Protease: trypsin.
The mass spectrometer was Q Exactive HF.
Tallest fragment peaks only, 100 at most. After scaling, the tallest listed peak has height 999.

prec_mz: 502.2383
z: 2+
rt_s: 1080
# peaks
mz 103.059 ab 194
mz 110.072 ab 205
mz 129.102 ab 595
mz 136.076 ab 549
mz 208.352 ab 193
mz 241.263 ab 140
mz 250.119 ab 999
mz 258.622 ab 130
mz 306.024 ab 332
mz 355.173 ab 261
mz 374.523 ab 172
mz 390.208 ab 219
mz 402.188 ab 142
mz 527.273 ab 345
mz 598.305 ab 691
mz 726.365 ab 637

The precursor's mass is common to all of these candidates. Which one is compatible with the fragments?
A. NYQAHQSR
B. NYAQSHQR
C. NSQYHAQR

Chosen: A (NYQAHQSR). Count of matched b and y ions: 4 for A, 2 for B and 0 for C.

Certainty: very strong, 99%
Interpreted peaks:
390.208  y3
527.273  y4
598.305  y5
726.365  y6
355.173  y6-17^2+
250.119  a2
110.072  H immonium
136.076  Y immonium